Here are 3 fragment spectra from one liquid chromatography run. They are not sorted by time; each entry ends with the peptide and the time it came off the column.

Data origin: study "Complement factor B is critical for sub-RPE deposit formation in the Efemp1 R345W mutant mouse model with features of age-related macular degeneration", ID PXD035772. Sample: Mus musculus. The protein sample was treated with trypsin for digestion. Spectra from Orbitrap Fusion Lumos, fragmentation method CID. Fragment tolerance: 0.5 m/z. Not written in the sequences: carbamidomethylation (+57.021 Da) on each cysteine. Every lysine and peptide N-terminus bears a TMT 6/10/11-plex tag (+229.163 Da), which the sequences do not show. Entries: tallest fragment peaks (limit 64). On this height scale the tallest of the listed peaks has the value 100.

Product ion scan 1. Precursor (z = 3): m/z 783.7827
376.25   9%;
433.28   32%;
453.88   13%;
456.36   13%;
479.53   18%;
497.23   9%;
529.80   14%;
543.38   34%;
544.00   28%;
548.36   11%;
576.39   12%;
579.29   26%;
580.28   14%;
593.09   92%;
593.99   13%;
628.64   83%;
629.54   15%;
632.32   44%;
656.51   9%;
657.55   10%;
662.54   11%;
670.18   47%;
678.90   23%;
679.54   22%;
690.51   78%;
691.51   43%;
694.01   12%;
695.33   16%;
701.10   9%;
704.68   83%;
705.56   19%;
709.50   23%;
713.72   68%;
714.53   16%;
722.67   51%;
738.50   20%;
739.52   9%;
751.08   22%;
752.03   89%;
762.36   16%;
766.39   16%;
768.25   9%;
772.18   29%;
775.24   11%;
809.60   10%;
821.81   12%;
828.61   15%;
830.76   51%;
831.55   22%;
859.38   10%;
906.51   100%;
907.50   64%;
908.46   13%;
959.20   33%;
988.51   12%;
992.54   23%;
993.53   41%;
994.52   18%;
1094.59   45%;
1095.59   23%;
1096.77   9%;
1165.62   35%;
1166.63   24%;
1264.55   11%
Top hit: LLPHPGLQVATSPNFDGK (near certain)
Labelled peaks: 906.51 = y6 | 593.09 = b9 2+ | 628.64 = b10 2+ | 690.51 = b4 | 907.50 = y6 isotope | 722.67 = b12 2+ | 830.76 = y14 2+ | 670.18 = b11-H2O 2+ or y17 3+ | 1094.59 = y8 | 691.51 = b4 isotope | 993.53 = y7 | 1165.62 = y9 | 543.38 = b8 2+ | 959.20 = b16 2+ | 433.28 = y2 | 1166.63 = y9 isotope | 1095.59 = y8 isotope | 678.90 = b11 2+ | 994.52 = y7 isotope | 479.53 = b7 2+ | 695.33 = y4 | 456.36 = b2 | 453.88 = y6 2+ | 1264.55 = y10 | 548.36 = y3 | 809.60 = y5 | 376.25 = y1
RT: 160.5 min

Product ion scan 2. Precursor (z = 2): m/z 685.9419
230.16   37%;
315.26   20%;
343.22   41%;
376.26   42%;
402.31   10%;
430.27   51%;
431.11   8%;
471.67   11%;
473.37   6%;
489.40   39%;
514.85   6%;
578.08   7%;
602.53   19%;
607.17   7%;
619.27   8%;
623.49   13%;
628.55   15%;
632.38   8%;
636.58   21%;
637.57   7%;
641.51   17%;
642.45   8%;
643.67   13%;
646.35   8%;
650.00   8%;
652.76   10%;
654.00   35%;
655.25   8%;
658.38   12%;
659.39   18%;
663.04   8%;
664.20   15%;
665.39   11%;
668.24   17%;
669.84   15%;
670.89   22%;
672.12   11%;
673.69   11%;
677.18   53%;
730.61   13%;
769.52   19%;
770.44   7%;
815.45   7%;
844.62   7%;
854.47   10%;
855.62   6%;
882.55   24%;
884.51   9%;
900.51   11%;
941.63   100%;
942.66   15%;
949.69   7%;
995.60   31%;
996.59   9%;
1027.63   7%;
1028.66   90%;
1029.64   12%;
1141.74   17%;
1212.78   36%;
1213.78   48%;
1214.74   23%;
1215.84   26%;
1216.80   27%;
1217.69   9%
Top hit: LSPNQILK (near certain)
Labelled peaks: 941.63 = y6 | 1028.66 = y7 | 677.18 = prec-H2O 2+ | 430.27 = b2 | 376.26 = y1 | 343.22 = b1 | 489.40 = y2 | 995.60 = b7 | 882.55 = b6 | 315.26 = a1 | 769.52 = b5 | 602.53 = y3 | 641.51 = b4 | 942.66 = y6 isotope | 730.61 = y4 | 623.49 = b4-H2O | 1029.64 = y7 isotope | 402.31 = a2 | 996.59 = b7 isotope | 431.11 = b2 isotope | 642.45 = b4 isotope | 844.62 = y5 | 770.44 = b5 isotope | 514.85 = y7 2+
RT: 137.6 min

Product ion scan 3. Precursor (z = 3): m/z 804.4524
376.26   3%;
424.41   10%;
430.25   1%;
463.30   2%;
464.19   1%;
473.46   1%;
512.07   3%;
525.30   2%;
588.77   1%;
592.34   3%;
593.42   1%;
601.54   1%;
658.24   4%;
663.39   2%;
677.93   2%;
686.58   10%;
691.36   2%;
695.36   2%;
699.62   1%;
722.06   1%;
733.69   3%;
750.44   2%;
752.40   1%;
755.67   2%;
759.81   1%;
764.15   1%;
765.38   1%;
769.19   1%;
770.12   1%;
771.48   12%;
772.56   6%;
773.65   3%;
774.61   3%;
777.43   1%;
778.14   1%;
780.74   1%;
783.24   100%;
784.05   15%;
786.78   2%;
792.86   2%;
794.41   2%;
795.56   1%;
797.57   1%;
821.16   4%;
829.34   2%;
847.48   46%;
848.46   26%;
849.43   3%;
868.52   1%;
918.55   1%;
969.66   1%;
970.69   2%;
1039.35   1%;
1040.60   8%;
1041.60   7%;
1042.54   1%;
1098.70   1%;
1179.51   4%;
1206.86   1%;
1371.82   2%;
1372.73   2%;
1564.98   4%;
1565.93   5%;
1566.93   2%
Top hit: SVIEIPTAPVDNVPSAESK (near certain)
Labelled peaks: 783.24 = b13 2+ | 847.48 = y6 | 848.46 = y6 isotope | 771.48 = b5 | 424.41 = y6 2+ | 686.58 = y11 2+ | 1040.60 = b8 | 821.16 = y14 2+ | 1564.98 = b13 | 592.34 = y3 | 733.69 = b12 2+ | 376.26 = y1 | 463.30 = y2 | 593.42 = y3 isotope
RT: 173.1 min